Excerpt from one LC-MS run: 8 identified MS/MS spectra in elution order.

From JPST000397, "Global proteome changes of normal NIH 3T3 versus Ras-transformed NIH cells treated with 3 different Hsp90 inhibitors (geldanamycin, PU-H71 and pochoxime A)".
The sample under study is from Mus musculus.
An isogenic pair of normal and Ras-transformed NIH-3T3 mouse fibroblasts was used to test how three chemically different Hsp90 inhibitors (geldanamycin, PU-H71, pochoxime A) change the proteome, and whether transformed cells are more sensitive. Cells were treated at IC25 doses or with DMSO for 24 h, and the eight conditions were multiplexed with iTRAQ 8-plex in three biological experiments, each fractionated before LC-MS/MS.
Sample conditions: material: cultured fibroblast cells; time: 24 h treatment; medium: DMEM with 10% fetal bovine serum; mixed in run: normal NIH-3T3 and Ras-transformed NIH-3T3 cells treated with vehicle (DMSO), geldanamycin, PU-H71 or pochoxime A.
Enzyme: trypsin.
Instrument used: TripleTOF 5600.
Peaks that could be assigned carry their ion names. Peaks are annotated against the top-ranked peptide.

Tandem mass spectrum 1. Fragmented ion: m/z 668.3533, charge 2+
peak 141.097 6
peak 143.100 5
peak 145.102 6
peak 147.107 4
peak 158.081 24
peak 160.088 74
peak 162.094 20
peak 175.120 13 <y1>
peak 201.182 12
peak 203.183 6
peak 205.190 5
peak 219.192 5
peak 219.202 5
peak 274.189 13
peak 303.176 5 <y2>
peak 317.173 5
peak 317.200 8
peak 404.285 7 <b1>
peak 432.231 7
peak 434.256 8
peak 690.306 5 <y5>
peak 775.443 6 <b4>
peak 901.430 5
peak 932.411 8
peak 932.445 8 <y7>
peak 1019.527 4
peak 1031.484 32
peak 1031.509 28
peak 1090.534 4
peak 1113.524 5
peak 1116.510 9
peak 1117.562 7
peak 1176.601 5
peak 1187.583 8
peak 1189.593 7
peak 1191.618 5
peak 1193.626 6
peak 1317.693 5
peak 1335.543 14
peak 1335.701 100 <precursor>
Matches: {"(itraq8)-VLEEEEQR": 0.90}
Chemical formula: C49[13C]7H94N15[15N]O21 | Explained intensity: 28%

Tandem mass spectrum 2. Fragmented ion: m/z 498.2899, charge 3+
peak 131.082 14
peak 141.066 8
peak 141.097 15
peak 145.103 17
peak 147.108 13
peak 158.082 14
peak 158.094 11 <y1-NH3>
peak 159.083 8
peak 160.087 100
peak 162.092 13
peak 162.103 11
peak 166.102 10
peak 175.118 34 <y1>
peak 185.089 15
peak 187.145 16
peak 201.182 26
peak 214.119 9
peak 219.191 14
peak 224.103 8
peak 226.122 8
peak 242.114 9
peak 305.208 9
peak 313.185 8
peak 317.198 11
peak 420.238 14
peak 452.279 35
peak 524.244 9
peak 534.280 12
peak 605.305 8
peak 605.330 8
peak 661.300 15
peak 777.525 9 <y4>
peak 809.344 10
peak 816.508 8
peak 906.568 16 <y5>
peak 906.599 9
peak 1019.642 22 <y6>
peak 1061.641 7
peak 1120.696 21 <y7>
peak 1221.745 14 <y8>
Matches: {"(ac)-AGTTTIEAVK(itraq8)R": 0.99}
Chemical formula: C57[13C]7H113N18[15N]O21 | Explained intensity: 21%

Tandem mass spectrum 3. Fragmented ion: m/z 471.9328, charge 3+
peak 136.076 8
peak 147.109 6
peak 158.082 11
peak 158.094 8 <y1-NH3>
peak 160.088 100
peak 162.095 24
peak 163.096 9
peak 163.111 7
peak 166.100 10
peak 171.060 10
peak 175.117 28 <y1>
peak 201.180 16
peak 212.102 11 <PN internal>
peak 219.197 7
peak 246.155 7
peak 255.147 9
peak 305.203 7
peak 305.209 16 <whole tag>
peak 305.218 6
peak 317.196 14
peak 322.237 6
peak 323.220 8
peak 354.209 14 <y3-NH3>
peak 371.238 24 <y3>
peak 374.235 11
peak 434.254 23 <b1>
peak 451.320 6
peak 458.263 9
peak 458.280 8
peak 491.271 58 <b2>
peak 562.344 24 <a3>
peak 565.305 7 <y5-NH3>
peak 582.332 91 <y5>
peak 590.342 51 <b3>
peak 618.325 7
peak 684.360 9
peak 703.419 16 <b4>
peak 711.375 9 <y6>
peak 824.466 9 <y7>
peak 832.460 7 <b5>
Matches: {"(itraq8)-EGVLEPNPVR": 0.99}
Chemical formula: C55[13C]7H104N17[15N]O19 | Explained intensity: 56%

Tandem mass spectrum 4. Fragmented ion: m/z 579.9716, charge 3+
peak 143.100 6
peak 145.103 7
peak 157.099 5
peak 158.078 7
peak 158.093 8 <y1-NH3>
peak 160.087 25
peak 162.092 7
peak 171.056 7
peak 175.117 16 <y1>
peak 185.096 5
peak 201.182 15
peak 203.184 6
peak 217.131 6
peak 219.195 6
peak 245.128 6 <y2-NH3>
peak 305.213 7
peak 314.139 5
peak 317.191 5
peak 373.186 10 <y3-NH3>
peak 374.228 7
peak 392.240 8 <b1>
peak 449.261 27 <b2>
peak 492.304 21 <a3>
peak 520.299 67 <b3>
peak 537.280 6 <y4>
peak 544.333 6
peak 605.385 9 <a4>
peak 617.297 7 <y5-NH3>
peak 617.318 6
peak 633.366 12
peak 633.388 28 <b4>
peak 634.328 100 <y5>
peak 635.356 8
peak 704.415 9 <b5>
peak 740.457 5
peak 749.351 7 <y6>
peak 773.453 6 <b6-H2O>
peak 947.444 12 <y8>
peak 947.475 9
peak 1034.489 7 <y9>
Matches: {"(itraq8)-SGALASPTDPFQSR": 0.99}
Chemical formula: C68[13C]7H120N21[15N]O25 | Explained intensity: 67%

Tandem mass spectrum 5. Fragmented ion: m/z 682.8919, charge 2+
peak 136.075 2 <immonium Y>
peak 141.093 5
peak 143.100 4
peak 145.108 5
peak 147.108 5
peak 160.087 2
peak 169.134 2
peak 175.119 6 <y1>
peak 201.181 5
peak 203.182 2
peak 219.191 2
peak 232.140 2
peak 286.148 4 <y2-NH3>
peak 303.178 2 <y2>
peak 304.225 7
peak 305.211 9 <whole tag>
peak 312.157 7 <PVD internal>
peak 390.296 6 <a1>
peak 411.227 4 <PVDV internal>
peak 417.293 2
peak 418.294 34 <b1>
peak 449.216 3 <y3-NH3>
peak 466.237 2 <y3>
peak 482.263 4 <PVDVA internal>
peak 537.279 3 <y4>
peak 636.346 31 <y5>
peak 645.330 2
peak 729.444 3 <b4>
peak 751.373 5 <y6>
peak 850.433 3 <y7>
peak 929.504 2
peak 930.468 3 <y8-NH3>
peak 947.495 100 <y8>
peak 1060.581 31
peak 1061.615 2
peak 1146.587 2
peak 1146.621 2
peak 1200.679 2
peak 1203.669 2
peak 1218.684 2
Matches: {"(itraq8)-LPVDVAYQR": 0.99}
Chemical formula: C55[13C]7H101N16[15N]O17 | Explained intensity: 71%

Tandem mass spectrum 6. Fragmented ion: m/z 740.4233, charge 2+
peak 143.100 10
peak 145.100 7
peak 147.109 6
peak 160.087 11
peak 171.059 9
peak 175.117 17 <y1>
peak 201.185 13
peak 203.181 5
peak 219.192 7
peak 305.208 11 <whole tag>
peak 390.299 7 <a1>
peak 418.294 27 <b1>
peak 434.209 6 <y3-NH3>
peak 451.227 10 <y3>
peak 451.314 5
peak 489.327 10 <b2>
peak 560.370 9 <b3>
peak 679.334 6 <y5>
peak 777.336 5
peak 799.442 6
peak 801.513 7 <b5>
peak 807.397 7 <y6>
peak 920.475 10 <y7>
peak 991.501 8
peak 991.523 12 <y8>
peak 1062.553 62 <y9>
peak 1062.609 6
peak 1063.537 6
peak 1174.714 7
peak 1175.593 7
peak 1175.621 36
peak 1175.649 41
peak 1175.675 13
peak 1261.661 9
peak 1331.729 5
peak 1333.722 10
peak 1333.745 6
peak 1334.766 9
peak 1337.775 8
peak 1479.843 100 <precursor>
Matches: {"(itraq8)-IAALQVEFER": 0.99}
Chemical formula: C60[13C]7H110N17[15N]O19 | Explained intensity: 54%

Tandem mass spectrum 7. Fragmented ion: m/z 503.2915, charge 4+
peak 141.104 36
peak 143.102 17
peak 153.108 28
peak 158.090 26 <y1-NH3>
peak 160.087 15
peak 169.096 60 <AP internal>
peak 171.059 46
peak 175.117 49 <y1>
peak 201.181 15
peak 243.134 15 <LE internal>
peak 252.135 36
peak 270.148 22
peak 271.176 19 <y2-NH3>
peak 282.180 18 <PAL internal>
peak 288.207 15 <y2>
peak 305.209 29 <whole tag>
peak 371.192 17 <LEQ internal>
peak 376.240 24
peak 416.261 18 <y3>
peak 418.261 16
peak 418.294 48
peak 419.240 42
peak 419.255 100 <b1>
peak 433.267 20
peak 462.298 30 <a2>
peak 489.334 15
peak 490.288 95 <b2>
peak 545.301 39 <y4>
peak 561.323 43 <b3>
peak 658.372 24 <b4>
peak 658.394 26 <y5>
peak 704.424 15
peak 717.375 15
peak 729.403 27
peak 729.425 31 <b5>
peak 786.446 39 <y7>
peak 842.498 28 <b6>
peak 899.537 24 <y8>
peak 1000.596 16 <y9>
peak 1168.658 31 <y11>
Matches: {"(itraq8)-NAAPALPATLGALEQLR": 0.99}
Chemical formula: C82[13C]7H152N25[15N]O26 | Explained intensity: 65%

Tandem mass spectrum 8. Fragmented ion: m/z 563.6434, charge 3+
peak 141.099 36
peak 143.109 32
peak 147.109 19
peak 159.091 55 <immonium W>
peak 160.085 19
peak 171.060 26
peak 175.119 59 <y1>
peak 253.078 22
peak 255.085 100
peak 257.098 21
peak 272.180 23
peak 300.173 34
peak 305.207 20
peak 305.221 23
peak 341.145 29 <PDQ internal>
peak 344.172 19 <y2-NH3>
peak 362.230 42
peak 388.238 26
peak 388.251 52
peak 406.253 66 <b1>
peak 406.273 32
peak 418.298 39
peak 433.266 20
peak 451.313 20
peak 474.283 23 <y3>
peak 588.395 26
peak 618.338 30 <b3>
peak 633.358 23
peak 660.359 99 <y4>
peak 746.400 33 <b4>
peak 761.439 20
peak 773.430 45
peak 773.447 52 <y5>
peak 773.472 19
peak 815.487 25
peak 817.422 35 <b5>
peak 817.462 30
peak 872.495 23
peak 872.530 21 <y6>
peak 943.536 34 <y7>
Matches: {"(itraq8)-TPDQAVLWLWR": 0.90}
Chemical formula: C73[13C]7H121N20[15N]O19 | Explained intensity: 40%